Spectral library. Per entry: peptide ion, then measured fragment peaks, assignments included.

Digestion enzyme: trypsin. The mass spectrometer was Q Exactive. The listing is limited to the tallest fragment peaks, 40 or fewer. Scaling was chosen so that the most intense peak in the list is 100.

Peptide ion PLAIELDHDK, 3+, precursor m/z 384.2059
102.055 ... 29 <Imm-E>
110.071 ... 27 <Imm-H>
120.081 ... 4
129.102 ... 13 <y1-H2O>
130.065 ... 4
130.086 ... 14 <y1-NH3>
136.075 ... 10
147.112 ... 18 <y1>
157.133 ... 100 <int. LA-CO>
183.148 ... 85 <a2>
185.128 ... 42 <int. LA>
199.180 ... 12
200.102 ... 5 <y3++>
211.143 ... 34 <b2>
215.138 ... 9 <int. IE-CO>
243.134 ... 4 <int. IE>
253.093 ... 14 <int. DH>
262.140 ... 4 <y2>
282.181 ... 9 <b3>
367.270 ... 10 <a4>
368.119 ... 9 <int. DHD>
381.187 ... 5 <y3-H2O>
395.264 ... 15 <b4>
399.197 ... 40 <y3>
435.221 ... 4 <y7++>
481.201 ... 5 <int. LDHD>
496.214 ... 6 <y4-H2O>
514.223 ... 27 <y4>
524.306 ... 9 <b5>
539.288 ... 9
592.232 ... 8
609.301 ... 6 <y5-H2O>
610.238 ... 8
627.308 ... 24 <y5>
628.321 ... 6
652.372 ... 7
738.339 ... 10 <y6-H2O>
756.351 ... 20 <y6>
869.433 ... 14 <y7>
940.473 ... 9 <y8>
Certainty: fairly confident

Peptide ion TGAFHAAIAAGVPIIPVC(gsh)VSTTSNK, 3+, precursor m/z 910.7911
110.071 ... 4 <Imm-H>
129.102 ... 11 <y1-H2O>
147.112 ... 3 <y1>
169.133 ... 10 <int. VP-CO>
183.149 ... 61 <int. PI-CO>
197.128 ... 6 <int. VP>
211.144 ... 100 <int. PI>
324.228 ... 9 <int. PII>
344.420 ... 6
370.398 ... 5
399.426 ... 4
449.232 ... 4 <y4>
484.749 ... 8 <b11++>
514.240 ... 7 <b5>
520.286 ... 3
534.287 ... 8 <b12++>
550.283 ... 5 <y5>
582.810 ... 7 <b13++>
585.276 ... 14 <b6>
606.272 ... 14
637.314 ... 11 <y6>
656.315 ... 13 <b7>
670.796 ... 5 <y10++>
736.385 ... 4 <y7>
769.399 ... 13 <b8>
840.435 ... 16 <b9>
912.476 ... 8
968.492 ... 78 <b11>
1015.418 ... 5
1039.566 ... 13 <a12>
1067.561 ... 92 <b12>
1144.456 ... 7 <y8>
1211.536 ... 21
1277.700 ... 7 <b14>
1322.571 ... 7 <y10-H2O>
1324.581 ... 4
1340.579 ... 58 <y10>
1390.769 ... 4 <b15>
1453.663 ... 7 <y11>
1663.804 ... 8 <y13>
Certainty: fairly confident

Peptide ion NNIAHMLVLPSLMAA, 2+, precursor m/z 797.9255
104.053 ... 29 <Imm-M>
110.071 ... 10 <Imm-H>
120.081 ... 17
129.102 ... 9
136.075 ... 15
147.112 ... 10
157.097 ... 8 <int. PS-CO>
159.091 ... 8
161.091 ... 17 <y2>
167.081 ... 49 <int. PS-H2O>
171.076 ... 14
171.149 ... 39
175.089 ... 12 <int. MA-CO>
185.091 ... 25 <int. PS>
199.143 ... 14
203.084 ... 22 <int. MA>
217.136 ... 6
219.079 ... 12
280.166 ... 11 <int. LPS-H2O>
298.176 ... 7 <int. LPS>
344.395 ... 7
361.118 ... 6
397.207 ... 7
401.221 ... 8
429.216 ... 14 <int. PSLM>
500.252 ... 11 <int. PSLMA>
503.777 ... 7 <b9++>
550.272 ... 14 <b5>
552.303 ... 7 <b10++>
586.813 ... 9 <b11-H2O++>
589.300 ... 21 <y6>
681.312 ... 18 <b6>
794.397 ... 22 <b7>
865.472 ... 6 <a8>
876.435 ... 8 <b8-NH3>
893.463 ... 94 <b8>
989.522 ... 6 <b9-NH3>
1006.547 ... 100 <b9>
1172.621 ... 23 <b11-H2O>
1190.633 ... 11 <b11>
Certainty: confident

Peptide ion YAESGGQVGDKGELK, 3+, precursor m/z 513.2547
101.071 ... 3 <Imm-Q>
102.055 ... 3 <Imm-E>
119.049 ... 5
129.102 ... 10 <y1-H2O>
130.086 ... 7 <y1-NH3>
136.075 ... 100 <Imm-Y>
147.112 ... 13 <y1>
171.076 ... 2
173.092 ... 5 <int. AE-CO>
186.087 ... 4 <int. GQ>
199.071 ... 3
201.086 ... 6 <int. AE>
207.112 ... 55 <a2>
235.108 ... 14 <b2>
243.109 ... 3 <int. GGQ>
260.197 ... 4 <y2>
300.017 ... 2
321.073 ... 3
330.140 ... 3 <int. SGGQ>
344.382 ... 2
344.429 ... 3
370.377 ... 3
399.430 ... 3
432.044 ... 2
441.171 ... 5
446.260 ... 4 <y4>
487.211 ... 2
544.289 ... 3 <y11++>
574.355 ... 9 <y5>
587.806 ... 8 <y12++>
600.297 ... 3
643.322 ... 4 <y13-H2O++>
652.327 ... 3 <y13++>
746.404 ... 8 <y7>
784.297 ... 3
845.470 ... 9 <y8>
897.377 ... 2
915.416 ... 2
1087.564 ... 3 <y11>
1174.608 ... 3 <y12>
Certainty: confident